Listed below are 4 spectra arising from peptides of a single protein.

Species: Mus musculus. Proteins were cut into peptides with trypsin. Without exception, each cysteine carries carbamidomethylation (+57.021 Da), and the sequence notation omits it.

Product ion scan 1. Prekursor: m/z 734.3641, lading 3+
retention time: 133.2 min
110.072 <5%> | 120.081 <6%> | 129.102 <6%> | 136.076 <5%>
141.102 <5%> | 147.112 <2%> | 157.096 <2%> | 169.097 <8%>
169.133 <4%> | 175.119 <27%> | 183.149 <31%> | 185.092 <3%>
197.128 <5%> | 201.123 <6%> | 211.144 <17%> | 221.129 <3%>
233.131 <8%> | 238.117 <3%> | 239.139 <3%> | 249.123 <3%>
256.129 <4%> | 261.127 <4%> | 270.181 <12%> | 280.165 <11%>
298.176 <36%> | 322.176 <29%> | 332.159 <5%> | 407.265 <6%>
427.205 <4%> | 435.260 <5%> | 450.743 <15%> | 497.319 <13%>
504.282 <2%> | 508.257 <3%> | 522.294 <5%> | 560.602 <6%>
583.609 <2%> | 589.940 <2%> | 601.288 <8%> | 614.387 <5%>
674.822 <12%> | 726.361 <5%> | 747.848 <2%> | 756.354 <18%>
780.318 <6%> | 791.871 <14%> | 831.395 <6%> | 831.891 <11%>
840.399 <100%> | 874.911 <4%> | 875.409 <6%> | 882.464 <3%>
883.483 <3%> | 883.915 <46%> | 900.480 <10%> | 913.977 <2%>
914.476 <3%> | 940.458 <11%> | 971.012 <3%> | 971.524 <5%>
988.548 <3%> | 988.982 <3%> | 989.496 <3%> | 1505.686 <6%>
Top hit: (pyro)-QLPLSPAYFGEDGIFRHDR
Assignment confidence: 0.99
Explained peaks: 110.072: imm. H; 120.081: imm. F; 136.076: imm. Y; 141.102: internal-PA-CO; 157.096: internal-SP-CO; 169.097: internal-PA; 175.119: y1; 183.149: internal-LP-CO; 185.092: internal-SP; 197.128: a2; 201.123: internal-LS; 211.144: internal-LP; 238.117: internal-SPA-H2O; 256.129: internal-SPA; 280.165: internal-PLS-H2O; 298.176: internal-PLS; 322.176: b3; 332.159: internal-PAY; 407.265: a4; 427.205: y3; 435.260: b4; 450.743: y7++; 504.282: b5-H2O; 508.257: y8++; 522.294: b5; 601.288: y10++; 674.822: y11++; 747.848: y12-NH3++; 756.354: y12++; 791.871: y13++; 831.395: y14-H2O++; 831.891: y14-NH3++; 840.399: y14++; 874.911: y15-H2O++; 875.409: y15-NH3++; 882.464: y7-H2O; 883.915: y15++; 900.480: y7; 940.458: y16++; 988.982: y17++

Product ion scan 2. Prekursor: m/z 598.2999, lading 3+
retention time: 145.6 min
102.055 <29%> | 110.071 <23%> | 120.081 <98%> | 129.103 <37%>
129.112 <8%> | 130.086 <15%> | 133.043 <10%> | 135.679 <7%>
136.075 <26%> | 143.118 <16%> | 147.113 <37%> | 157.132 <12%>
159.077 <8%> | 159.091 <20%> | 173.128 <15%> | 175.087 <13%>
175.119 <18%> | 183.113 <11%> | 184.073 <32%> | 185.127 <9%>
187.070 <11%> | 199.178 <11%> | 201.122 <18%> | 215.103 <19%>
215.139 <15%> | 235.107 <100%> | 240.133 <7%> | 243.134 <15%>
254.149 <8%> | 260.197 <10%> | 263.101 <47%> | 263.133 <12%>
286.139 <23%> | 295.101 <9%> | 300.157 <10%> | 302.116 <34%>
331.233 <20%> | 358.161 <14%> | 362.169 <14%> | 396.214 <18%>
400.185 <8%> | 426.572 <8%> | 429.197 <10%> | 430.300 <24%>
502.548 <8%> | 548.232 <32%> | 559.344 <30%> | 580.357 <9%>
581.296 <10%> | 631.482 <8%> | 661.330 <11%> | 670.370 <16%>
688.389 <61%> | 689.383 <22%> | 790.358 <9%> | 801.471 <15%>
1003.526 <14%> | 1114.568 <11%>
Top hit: DFVDALEDSLEEVALK
Assignment confidence: 0.99
Explained peaks: 102.055: imm. E; 120.081: imm. F; 129.103: y1-H2O; 130.086: y1-NH3; 147.113: y1; 157.132: internal-AL-CO; 159.077: internal-DA-CO; 173.128: internal-SL-CO; 183.113: internal-SL-H2O; 185.127: internal-AL; 187.070: internal-DA; 201.122: internal-SL; 215.103: internal-VD; 215.139: internal-LE-CO; 235.107: a2; 243.134: internal-LE; 260.197: y2; 263.101: b2; 286.139: internal-VDA; 300.157: internal-DAL; 331.233: y3; 358.161: internal-LED; 362.169: b3; 429.197: internal-DALE; 430.300: y4; 548.232: b5; 559.344: y5; 670.370: y6-H2O; 688.389: y6; 790.358: b7; 801.471: y7; 1003.526: y9; 1114.568: y10-H2O

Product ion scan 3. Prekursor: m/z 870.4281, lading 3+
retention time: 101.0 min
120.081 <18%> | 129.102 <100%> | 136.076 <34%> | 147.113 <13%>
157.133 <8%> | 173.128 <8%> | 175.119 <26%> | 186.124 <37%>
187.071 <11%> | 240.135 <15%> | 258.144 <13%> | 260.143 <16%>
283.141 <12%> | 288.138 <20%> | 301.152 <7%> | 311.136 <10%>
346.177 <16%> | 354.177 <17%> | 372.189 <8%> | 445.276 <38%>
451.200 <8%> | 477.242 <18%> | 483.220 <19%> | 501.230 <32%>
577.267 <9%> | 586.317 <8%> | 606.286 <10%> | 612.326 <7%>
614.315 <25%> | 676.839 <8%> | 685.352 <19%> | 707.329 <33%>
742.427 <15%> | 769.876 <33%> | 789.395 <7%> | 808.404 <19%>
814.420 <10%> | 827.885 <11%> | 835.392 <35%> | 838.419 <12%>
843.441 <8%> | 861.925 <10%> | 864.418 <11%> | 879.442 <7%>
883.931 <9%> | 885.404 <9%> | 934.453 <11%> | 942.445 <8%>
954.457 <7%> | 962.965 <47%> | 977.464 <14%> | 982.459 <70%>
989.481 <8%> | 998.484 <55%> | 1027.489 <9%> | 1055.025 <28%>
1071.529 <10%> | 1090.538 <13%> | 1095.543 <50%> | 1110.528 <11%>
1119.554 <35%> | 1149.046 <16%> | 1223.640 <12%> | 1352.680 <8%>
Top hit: ADGKELAGTLDGEEKLFQTESSQR
Assignment confidence: 0.99
Explained peaks: 120.081: imm. F; 175.119: y1; 186.124: internal-GK; 187.071: b2; 240.135: internal-KE-H2O; 258.144: internal-KE; 301.152: internal-DGK; 354.177: b4-H2O; 372.189: b4; 477.242: y4; 483.220: b5-H2O; 501.230: b5; 586.317: a6; 606.286: y5; 612.326: y10++; 614.315: b6; 676.839: y11++; 685.352: b7; 707.329: y6; 769.876: y13++; 789.395: y21+++; 808.404: y22+++; 814.420: b16++; 835.392: y7; 864.418: p-H2O+++; 879.442: b17-NH3++; 883.931: y15++; 934.453: y16++; 954.457: y17-NH3++; 962.965: y17++; 982.459: y8; 989.481: y18-H2O++; 998.484: y18++; 1055.025: y19++; 1071.529: b11; 1095.543: y9; 1110.528: b21++; 1119.554: y20++; 1223.640: y10; 1352.680: y11

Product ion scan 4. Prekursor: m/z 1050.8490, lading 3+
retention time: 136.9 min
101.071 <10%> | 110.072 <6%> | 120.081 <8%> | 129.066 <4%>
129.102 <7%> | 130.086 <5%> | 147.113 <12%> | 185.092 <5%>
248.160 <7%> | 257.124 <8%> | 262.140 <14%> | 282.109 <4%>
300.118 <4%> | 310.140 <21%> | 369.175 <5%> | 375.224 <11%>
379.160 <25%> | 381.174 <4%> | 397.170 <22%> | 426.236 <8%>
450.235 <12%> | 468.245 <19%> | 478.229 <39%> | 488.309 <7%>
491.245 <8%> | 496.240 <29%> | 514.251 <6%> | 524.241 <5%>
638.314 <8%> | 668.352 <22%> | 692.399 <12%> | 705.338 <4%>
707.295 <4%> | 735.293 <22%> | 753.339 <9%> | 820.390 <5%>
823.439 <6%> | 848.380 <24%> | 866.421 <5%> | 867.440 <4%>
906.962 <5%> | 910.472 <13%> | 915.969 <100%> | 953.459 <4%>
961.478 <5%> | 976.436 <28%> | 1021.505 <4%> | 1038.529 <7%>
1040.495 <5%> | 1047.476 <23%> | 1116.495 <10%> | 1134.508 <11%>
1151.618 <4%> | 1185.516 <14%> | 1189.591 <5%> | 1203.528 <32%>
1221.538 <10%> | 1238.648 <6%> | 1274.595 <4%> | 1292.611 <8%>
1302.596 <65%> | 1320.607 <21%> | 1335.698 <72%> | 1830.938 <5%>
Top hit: (pyro)-QDEIEHLQASSVPPDSVPSLQSMGFLLDK
Assignment confidence: 0.99
Explained peaks: 101.071: imm. Q; 110.072: imm. H; 120.081: imm. F; 129.102: y1-H2O; 130.086: y1-NH3; 147.113: y1; 185.092: internal-PS; 262.140: y2; 282.109: internal-PDS-H2O; 300.118: internal-PDS; 310.140: internal-PPD; 375.224: y3; 397.170: internal-PPDS; 426.236: internal-PSLQ; 488.309: y4; 496.240: internal-PPDSV; 524.241: b9++; 668.352: y12++; 692.399: y6; 707.295: a6; 735.293: b6; 820.390: a7; 823.439: y7; 848.380: b7; 867.440: y16++; 906.962: y17-H2O++; 910.472: y8; 915.969: y17++; 976.436: b8; 1021.505: y9-NH3; 1038.529: y9; 1047.476: b9; 1116.495: b10-H2O; 1134.508: b10; 1151.618: y10; 1203.528: b11-H2O; 1221.538: b11; 1238.648: y11; 1292.611: a12; 1302.596: b12-H2O; 1320.607: b12; 1335.698: y12; 1830.938: y17

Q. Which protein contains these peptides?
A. Pre-B-cell leukemia transcription factor-interacting protein 1 (Pbxip1, Q3TVI8).

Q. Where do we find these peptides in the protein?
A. ADGKELAGTLDGEEKLFQTESSQR (47-70), QDEIEHLQASSVPPDSVPSLQSMGFLLDK (246-274), QLPLSPAYFGEDGIFRHDR (631-649), DFVDALEDSLEEVALK (654-669).

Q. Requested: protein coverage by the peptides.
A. 88 out of 727 residues (12%).